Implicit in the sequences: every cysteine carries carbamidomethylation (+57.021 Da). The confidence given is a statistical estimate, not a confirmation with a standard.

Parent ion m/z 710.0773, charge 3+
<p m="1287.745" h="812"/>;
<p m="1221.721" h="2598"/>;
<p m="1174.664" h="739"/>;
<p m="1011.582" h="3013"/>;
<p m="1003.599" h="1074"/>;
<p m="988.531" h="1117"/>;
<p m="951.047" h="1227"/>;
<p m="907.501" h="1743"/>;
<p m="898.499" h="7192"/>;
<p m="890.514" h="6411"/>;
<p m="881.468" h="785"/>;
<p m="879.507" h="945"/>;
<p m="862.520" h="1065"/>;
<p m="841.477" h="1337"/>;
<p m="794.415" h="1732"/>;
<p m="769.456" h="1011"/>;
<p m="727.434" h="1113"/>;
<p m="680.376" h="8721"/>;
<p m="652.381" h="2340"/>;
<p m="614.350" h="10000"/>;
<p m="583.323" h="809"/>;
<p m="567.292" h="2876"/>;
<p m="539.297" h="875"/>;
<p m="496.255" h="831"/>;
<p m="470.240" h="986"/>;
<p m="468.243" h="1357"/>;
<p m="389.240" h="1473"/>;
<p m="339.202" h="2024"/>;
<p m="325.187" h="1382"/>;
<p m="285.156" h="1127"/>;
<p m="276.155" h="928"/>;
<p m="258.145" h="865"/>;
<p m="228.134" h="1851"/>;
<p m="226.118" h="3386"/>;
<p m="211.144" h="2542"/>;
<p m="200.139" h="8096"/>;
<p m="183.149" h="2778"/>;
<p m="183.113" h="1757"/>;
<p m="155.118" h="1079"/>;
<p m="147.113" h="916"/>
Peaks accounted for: y(1) at 147.113, y(2) at 276.155, y(3) at 389.240, y(5) at 614.350, y(6) at 727.434, y(7) at 841.477, y(8) at 898.499, y(9) at 1011.582, y(11) at 1221.721, y(18)^2+ at 951.047, b(2) at 228.134, b(3) at 325.187, b(8) at 794.415, b(9) at 907.501, b(13) at 1287.745, y(2)-H2O at 258.145, y(8)-NH3 at 881.468, a(2) at 200.139, a(9) at 879.507, LP-CO internal at 183.149, LP internal at 211.144, PQ internal at 226.118, IGN internal at 285.156, LPQ internal at 339.202, PQIE internal at 468.243, PGPFA internal at 470.240, PPGPF internal at 496.255, PPGPFA internal at 567.292, PGPFAL internal at 583.323
Likeliest peptide: NLPPGPFALPLIGNLPQIEK [0.99]
Modified residues: none
Bonds covered: 12 of 19
From protein: Cytochrome P450 2G1 (LOC127363091, A0A8C4ENN1)
Organism: Dicentrarchus labrax
Measured neutral mass: 2127.210 Da
Residues whose order the peaks leave open: N1-L2, P4-A8, P10-L11, P16-Q17

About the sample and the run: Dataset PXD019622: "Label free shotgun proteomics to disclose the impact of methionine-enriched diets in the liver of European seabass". Source species: Dicentrarchus labrax. Recorded for this sample: material: liver; time: 85 days of feeding. Proteins were proteolysed with trypsin. What were the spectra measured on? Q Exactive.